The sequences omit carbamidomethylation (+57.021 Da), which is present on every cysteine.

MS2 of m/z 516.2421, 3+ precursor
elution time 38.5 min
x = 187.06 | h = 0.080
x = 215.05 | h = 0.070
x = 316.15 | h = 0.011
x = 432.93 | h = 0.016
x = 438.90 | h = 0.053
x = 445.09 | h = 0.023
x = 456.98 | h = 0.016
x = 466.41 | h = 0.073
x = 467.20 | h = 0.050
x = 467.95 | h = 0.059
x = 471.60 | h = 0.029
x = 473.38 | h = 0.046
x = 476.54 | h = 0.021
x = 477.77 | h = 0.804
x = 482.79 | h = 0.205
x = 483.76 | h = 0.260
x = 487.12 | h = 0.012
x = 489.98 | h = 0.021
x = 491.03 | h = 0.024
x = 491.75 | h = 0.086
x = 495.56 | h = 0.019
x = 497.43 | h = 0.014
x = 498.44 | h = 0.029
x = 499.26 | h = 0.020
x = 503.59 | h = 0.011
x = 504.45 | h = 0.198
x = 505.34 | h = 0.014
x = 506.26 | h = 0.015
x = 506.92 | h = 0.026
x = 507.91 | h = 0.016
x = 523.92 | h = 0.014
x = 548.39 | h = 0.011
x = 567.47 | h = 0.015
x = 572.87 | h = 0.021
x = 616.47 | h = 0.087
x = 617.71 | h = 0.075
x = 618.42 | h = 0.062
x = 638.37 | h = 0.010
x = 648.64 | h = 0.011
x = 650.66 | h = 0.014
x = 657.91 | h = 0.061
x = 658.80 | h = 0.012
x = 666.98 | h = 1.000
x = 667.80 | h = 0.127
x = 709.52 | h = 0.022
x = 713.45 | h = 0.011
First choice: TLTSGS(ph)RESNISSK 75%; TLTS(ph)GSRESNISSK 10%; TLTSGSRES(ph)NISSK 5%
Protein's organism: Mus musculus; Neutral mass: 1545.704 Da
Peak annotations (best match):
572.87 → y10++
616.47 → y11++
666.98 → y12++
482.79 → y13+++
215.05 → b2+
187.06 → a2+
483.76 → prec-H3PO4+++

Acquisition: Organism of origin: Mus musculus. Sample details: material: hippocampus; time: 9 months of age; extract: TiO2-enriched phosphopeptides. Enzyme: trypsin. Peptides were fragmented with CID and the spectra were recorded on LTQ Orbitrap Elite. Fragment m/z values are accurate only to about 0.5.